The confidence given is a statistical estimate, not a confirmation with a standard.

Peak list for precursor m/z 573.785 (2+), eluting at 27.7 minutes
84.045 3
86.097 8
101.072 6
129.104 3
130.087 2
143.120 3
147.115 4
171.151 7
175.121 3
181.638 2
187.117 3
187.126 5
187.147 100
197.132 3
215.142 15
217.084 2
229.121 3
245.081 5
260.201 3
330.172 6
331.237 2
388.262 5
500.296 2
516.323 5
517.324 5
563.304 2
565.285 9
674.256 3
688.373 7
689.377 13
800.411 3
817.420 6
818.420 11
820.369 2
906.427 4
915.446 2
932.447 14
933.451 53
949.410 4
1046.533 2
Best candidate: TLDEGDQGALK
Confidence: 0.99
Other contenders: none
Mods: none
Elemental formula: C47H79N13O20
Cleavages seen: 8 of 10
Assignments:
84.045 3 imm. E-H2O
86.097 8 imm. L/I
101.072 6 imm. Q
129.104 3 y(1)-H2O
130.087 2 y(1)-NH3
143.120 3 none
147.115 4 y(1)
171.151 7 none
175.121 3 none
181.638 2 none
187.117 3 none
187.126 5 none
187.147 100 a(2)
197.132 3 b(2)-H2O
215.142 15 b(2)
217.084 2 internal-DE-CO
229.121 3 internal-LD
245.081 5 internal-DE
260.201 3 y(2)
330.172 6 b(3)
331.237 2 y(3)
388.262 5 y(4)
500.296 2 none
516.323 5 y(5)
517.324 5 none
563.304 2 none
565.285 9 p-NH3 2+
674.256 3 none
688.373 7 y(7)
689.377 13 none
800.411 3 none
817.420 6 y(8)
818.420 11 none
820.369 2 none
906.427 4 none
915.446 2 none
932.447 14 y(9)
933.451 53 none
949.410 4 none
1046.533 2 none

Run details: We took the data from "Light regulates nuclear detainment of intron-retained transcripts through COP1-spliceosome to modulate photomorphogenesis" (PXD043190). organism=Arabidopsis thaliana. Conditions of this sample: genotype: DCS3 overexpression (HA tag); treatment: immunoprecipitation bait DCS3 (HA tag). The protein sample was treated with trypsin for digestion. The instrument was Orbitrap Fusion, and the fragmentation method was HCD.